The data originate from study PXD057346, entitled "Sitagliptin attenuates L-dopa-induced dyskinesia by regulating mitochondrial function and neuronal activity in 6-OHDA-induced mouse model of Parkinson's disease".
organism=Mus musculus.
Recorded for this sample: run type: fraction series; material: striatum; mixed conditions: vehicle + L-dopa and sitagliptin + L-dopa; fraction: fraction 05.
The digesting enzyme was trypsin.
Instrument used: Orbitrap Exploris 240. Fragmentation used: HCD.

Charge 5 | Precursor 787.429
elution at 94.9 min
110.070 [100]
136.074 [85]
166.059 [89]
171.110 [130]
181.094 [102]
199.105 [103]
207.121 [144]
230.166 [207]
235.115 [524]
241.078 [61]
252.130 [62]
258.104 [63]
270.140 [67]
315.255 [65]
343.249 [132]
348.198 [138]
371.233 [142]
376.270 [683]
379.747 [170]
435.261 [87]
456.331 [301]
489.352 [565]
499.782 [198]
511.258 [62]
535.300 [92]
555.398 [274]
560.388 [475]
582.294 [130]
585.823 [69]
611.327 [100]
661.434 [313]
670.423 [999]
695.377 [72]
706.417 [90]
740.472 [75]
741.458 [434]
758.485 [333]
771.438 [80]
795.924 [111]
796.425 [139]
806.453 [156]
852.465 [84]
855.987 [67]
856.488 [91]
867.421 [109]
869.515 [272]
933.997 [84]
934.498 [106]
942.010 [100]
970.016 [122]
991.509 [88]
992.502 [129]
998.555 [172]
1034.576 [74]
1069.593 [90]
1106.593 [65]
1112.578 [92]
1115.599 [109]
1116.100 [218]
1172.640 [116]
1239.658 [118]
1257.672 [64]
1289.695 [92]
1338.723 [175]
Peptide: (tmt)-IIVDAQEATSVPHIYAIGDVAEGRPELTPTAIK(tmt) - 0.99
Modified residues: a TMT 6/10/11-plex tag on the N-terminus and a TMT 6/10/11-plex tag on K33; Formula: C171[13C]8H292N42[15N]2O54; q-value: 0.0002; Protein: Thioredoxin reductase 2, mitochondrial (Txnrd2, Q9JLT4); Protein positions: 341-373; Species: Mus musculus; Residues the ladder does not order: T9-S10, V11-H13, A16-I17, G18-D19, A21-E22, G23-T28
Ion assignments: {"110.07": "H immonium", "136.07": "Y immonium", "171.11": "int(IG)", "181.09": "int(TP-H2O)", "199.11": "int(TP)", "207.12": "int(PH-CO)", "230.17": "whole tag", "235.12": "int(PH)", "252.13": "int(PTA-H2O)", "258.10": "int(QE)", "270.14": "int(PTA)", "315.26": "a1+", "343.25": "b1+", "348.20": "int(PHI)", "371.23": "y5-NH3++", "376.27": "y1+", "379.75": "y5++", "456.33": "b2+", "489.35": "y2+", "511.26": "int(PHIY)", "555.40": "b3+", "560.39": "y3+", "582.29": "int(PHIYA)", "661.43": "y4+", "670.42": "b4+", "695.38": "int(PHIYAI)", "706.42": "y11++", "740.47": "y5-H2O+", "741.46": "b5+", "758.49": "y5+", "795.92": "b13++", "796.43": "b13++ 13C", "806.45": "y13++", "852.47": "b14++", "855.99": "y14++", "856.49": "y14++ 13C", "869.52": "b6+", "934.00": "b15++", "934.50": "b15++ 13C", "942.01": "y16++", "998.56": "b7+", "1069.59": "b8+", "1106.59": "y19-H2O++", "1115.60": "y19++", "1116.10": "y19++ 13C", "1239.66": "b10-H2O+", "1257.67": "b10+", "1338.72": "y23++"}